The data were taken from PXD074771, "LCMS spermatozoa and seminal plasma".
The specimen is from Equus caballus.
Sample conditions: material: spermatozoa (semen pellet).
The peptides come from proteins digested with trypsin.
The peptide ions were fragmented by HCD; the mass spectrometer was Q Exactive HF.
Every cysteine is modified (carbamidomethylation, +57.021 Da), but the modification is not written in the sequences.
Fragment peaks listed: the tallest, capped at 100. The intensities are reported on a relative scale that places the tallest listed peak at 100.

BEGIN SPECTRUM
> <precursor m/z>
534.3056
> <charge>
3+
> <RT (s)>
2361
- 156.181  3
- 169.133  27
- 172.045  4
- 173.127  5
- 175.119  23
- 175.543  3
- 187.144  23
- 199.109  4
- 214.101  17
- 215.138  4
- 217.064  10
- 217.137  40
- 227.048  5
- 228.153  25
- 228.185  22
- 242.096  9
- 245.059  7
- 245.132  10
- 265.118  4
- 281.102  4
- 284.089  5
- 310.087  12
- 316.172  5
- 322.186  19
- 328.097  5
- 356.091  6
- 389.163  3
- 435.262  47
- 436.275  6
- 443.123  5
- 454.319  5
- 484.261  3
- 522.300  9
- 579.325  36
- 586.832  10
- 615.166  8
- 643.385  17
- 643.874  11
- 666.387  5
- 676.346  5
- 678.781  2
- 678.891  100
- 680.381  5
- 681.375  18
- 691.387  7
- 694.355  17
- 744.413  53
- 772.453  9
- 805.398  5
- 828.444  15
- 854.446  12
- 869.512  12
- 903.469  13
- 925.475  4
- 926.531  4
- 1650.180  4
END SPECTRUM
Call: IMALLRPDLFQQR, very strong
Calculated mass: 1599.8919 Da; Backbone bonds with an ion: 7 of 12; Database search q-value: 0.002; Protein: Thioredoxin domain-containing protein 3 (NME8, F7A1E6); Protein's organism: Equus caballus; Observed mass: 1599.895 Da; Order not shown by the fragments: L5-R6, P7-D8, L9-Q12
Peaks accounted for:
mz,ion
175.12,y(1)
217.14,a(2)
245.13,b(2)
316.17,b(3)
586.83,y(9)^2+
678.89,y(11)^2+
691.39,y(5)
744.41,y(12)^2+
903.47,y(7)